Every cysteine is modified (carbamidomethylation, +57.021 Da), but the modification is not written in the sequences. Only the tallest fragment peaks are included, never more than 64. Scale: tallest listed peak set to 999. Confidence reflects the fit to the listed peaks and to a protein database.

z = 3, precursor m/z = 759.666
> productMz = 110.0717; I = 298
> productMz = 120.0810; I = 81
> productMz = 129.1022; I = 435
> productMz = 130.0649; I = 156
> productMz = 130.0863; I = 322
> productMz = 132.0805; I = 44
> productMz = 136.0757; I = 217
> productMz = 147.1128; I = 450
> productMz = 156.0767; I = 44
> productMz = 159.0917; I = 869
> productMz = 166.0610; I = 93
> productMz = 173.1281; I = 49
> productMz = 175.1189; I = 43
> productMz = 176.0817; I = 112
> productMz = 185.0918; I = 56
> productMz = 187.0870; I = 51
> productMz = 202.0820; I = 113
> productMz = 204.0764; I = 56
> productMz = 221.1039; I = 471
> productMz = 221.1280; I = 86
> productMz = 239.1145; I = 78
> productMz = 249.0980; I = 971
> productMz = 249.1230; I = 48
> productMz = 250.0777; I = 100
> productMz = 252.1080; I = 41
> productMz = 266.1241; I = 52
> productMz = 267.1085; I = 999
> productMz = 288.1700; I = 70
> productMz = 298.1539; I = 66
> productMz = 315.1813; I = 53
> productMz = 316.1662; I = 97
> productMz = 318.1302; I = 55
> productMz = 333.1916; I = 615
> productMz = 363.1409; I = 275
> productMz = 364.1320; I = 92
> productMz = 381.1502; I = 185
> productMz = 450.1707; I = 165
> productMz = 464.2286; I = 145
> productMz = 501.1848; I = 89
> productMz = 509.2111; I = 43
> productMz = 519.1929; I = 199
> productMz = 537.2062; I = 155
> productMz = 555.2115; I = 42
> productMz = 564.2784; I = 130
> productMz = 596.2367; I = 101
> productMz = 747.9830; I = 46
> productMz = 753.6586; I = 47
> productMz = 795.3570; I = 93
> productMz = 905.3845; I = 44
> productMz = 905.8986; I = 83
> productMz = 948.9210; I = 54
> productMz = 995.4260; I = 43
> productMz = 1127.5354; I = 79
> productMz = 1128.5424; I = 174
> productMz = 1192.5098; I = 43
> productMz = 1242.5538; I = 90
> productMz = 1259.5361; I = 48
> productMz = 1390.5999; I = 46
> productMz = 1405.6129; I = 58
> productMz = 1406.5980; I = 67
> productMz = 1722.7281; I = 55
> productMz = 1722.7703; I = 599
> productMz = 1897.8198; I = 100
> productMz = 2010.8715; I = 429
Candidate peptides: {"EHNSSPGYYDGRYWTMWK": "high"}
Calculated mass: 2275.9745 Da | Cleavages seen: 9 of 17 | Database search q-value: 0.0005 | Measured neutral mass: 2275.976 Da | Residues the ladder does not order: E1-H2, P6-Y8, G11-T15
Labelled peaks:
y1: 147.1128
y2: 333.1916
y3: 464.2286
y8: 1127.5354
y8^2: 564.2784
y9: 1242.5538
y10: 1405.6129
y13: 1722.7703
y15^2: 948.9210
y16: 2010.8715
b2: 267.1085
b3: 381.1502
b5: 555.2115
y1-H2O: 129.1022
y1-NH3: 130.0863
y2-H2O: 315.1813
y2-NH3: 316.1662
b2-H2O: 249.0980
b3-H2O: 363.1409
b3-NH3: 364.1320
b4-H2O: 450.1707
b5-H2O: 537.2062
b6-NH3^2: 318.1302
b9-H2O^2: 509.2111
a2: 239.1145
p-H2O^3: 753.6586
internal-SP: 185.0918
internal-NS: 202.0820
internal-HN: 252.1080
internal-PGYYD: 596.2367
H immonium: 110.0717
Y immonium: 136.0757
W immonium: 159.0917

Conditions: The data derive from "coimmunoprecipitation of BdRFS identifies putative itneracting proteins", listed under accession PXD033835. Sample from Brachypodium distachyon. Recorded for this sample: material: leaf; health: healthy; extract: co-immunoprecipitation eluate, in-gel trypsin digest. The enzyme used for digestion was trypsin. Analysis was carried out on Q Exactive HF. Multiply charged fragments may be listed at their singly charged m/z, since the data were charge-deconvoluted.